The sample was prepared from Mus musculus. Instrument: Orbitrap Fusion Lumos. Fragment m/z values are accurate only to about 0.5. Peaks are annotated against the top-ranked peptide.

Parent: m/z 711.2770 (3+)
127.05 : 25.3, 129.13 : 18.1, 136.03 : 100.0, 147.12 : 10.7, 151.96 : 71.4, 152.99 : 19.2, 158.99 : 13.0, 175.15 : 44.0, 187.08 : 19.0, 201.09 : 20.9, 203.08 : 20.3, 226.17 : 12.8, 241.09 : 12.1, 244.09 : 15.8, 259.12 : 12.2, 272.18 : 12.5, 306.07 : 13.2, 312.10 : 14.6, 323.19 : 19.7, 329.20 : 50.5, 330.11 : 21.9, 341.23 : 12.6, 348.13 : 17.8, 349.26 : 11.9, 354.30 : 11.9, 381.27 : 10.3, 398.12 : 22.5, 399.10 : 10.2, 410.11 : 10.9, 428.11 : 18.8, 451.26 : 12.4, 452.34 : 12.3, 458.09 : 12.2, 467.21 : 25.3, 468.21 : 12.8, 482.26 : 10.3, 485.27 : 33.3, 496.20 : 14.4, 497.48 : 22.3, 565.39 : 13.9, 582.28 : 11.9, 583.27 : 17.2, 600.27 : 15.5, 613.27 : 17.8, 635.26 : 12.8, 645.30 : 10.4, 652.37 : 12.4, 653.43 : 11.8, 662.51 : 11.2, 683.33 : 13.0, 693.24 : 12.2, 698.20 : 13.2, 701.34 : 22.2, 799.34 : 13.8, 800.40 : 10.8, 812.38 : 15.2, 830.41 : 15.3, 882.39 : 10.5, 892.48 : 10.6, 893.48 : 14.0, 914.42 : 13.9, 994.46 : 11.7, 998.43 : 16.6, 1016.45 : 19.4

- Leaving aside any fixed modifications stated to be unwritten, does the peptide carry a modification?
  Reportable modification: yes; phosphorylation on S17.

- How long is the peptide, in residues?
  Residues: 20.

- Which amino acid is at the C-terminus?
  Arginine [R].

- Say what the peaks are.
  y1 at 175.15, y3 at 329.20, y4 at 496.20, y5 at 583.27, y6 at 698.20, y7 at 799.34, b2 at 203.08, y5-H3PO4 at 485.27, y6-H3PO4 at 600.27, y7-H3PO4 at 701.34, y8-H3PO4 at 830.41, y10-H3PO4 at 1016.45, b17-H2O²⁺ at 893.48

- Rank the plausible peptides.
  * AMAEEDNGSIGEETDSS[Phospho]PGR, probability 0.95

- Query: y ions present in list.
  y1, y3, y4, y5, y6 and y7.

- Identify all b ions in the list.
  b2.

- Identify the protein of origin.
  Stromal interaction molecule 1 (Stim1, P70302), residues 652 to 671.

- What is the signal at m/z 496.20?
  m/z 496.20 corresponds to y4, i.e. the last 4 residues (SPGR), charge 1+.